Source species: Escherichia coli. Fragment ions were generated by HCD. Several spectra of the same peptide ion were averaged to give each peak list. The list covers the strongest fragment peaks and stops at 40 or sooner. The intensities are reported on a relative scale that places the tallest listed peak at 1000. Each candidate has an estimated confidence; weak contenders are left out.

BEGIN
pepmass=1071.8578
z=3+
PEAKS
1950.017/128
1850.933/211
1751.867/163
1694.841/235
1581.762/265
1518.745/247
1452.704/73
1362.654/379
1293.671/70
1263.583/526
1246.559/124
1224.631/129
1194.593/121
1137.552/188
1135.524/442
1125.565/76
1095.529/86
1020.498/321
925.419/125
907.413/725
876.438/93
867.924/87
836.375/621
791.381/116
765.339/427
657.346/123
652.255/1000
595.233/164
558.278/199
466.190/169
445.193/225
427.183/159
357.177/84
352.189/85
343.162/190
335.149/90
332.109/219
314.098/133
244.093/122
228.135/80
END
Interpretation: DDTILVSIMHVNN[Deamidated]EIGVVQDIAAIGEMC[Carbamidomethyl]R
Confidence in the match: toss-up, 60%
Other contenders: DDTILVSIMHVN[Deamidated]NEIGVVQDIAAIGEMC[Carbamidomethyl]R (toss-up, 40%)
The fragments leave the site open.
Protein match: Cysteine desulfurase IscS (iscS, P0A6B7)
Peak assignments (first sequence):
internal-VQ 228.135
internal-QD 244.093
b3-H2O 314.098
b3 332.109
y2 335.149
internal-VQD 343.162
internal-QDI 357.177
b4-H2O 427.183
b4 445.193
y3 466.190
b5 558.278
y4 595.233
y5 652.255
b6 657.346
y6 765.339
y7 836.375
b16-H2O 2+ 867.924
y8 907.413
y9 1020.498
b10 1125.565
y10 1135.524
b11 1224.631
y11-NH3 1246.559
y11 1263.583
y12 1362.654
y14 1518.745